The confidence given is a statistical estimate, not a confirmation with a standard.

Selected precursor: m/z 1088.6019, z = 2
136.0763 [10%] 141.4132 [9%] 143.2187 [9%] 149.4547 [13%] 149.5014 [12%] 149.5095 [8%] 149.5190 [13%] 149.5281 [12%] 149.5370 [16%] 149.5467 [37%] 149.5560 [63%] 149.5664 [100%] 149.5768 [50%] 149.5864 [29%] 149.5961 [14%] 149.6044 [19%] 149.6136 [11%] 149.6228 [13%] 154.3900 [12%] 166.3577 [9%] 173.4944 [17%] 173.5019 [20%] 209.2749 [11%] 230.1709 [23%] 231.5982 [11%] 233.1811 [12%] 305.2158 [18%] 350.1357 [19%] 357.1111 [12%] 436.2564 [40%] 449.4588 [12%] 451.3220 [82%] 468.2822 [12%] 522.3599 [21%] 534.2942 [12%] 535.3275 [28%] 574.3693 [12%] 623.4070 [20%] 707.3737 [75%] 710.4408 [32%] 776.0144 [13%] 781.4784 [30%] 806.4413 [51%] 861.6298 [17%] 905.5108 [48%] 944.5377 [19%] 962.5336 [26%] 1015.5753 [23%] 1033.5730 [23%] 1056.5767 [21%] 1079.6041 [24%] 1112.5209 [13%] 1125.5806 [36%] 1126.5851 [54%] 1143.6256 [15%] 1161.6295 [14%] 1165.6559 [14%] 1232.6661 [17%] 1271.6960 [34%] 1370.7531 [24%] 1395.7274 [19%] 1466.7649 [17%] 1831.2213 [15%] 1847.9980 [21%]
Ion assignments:
* 451.32 = y1 +K[TMTpro]
* 522.36 = y2 +A
* 623.41 = y3 +T
* 710.44 = y4 +S
* 781.48 = y5 +A
* 944.54 = y6 +Y
* 1015.58 = y7 +A
* 1143.63 = y8 +Q
* 1271.70 = y10 +GA
* 1370.75 = y11 +V
* 436.26 = b1 +[TMTpro]-M
* 535.33 = b2 +V
* 707.37 = b4 +GD
* 806.44 = b5 +V
* 905.51 = b6 +V
* 962.53 = b7 +G
* 1033.57 = b8 +A
* 1161.63 = b9 +Q
* 1232.67 = b10 +A
* 1395.73 = b11 +Y
* 1466.76 = b12 +A
* 1079.60 = precursor-H2O 2+
* 136.08 = immonium Y
* 305.22 = whole tag
First choice: [TMTpro]-MVGDVVGAQAYASTAK[TMTpro]
ID confidence: 99%
Elemental formula: C83[13C]14H160N20[15N]4O29S
Calculated mass: 2175.1855 Da
Precursor error: +1.7 ppm
Bond coverage: 14 of 15
Order not fixed by the main ion series: G3-D4

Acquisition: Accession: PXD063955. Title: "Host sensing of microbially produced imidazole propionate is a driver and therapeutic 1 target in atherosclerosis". Origin (species): Mus musculus. The digestion used trypsin. Fragmentation by HCD; spectra measured on Orbitrap Fusion.